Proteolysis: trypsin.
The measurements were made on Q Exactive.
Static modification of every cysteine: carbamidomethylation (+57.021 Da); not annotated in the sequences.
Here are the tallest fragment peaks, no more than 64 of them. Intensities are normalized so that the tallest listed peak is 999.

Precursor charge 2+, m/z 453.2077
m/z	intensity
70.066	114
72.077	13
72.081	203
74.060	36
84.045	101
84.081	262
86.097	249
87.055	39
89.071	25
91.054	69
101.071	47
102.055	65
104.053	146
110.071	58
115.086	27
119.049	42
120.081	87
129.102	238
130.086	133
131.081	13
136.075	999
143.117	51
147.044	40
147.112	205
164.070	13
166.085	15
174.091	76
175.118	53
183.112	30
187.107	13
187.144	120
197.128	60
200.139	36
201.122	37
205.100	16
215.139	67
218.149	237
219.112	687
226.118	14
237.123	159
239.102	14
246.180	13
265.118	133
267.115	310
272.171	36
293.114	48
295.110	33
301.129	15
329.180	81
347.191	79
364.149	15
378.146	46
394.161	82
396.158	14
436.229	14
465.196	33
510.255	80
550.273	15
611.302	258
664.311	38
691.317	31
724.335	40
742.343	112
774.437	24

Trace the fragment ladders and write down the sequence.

A precursor at m/z 453.2077 with charge 2+ means a neutral mass of 904.401 Da.

y ladder, starting at 19.018 for water plus a proton, read from the C-terminus:
y1 147.112: +128.094 = K
y2 218.149: +71.037 = A
y3 347.191: +129.042 = E
y4 510.255: +163.064 = Y
y5 611.302: +101.047 = T
y6 742.343: +131.041 = M
Last y ion to MH+: 163.07 = Y

b ladder, read from the N-terminal end, beginning with a proton (1.007):
b2 295.110: +294.103 = a mass that would fit F + M(+15.99), or M + Y
b3 396.158: +101.048 = T

The spectrum matches YMTYEAK, whose calculated mass is 904.400 Da.

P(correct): 0.99
Labelled peaks:
m/z 74.060: immonium T
m/z 84.045: immonium E-H2O
m/z 84.081: immonium K-NH3
m/z 102.055: immonium E
m/z 104.053: immonium M
m/z 129.102: y1-H2O
m/z 130.086: y1-NH3
m/z 136.075: immonium Y
m/z 147.112: y1
m/z 200.139: y2-H2O
m/z 201.122: y2-NH3
m/z 218.149: y2
m/z 237.123: int. TY-CO
m/z 265.118: int. TY
m/z 267.115: a2
m/z 293.114: int. YE
m/z 295.110: b2
m/z 329.180: y3-H2O
m/z 347.191: y3
m/z 364.149: int. YEA
m/z 378.146: b3-H2O
m/z 394.161: int. TYE
m/z 396.158: b3
m/z 465.196: int. TYEA
m/z 510.255: y4
m/z 611.302: y5
m/z 724.335: y6-H2O
m/z 742.343: y6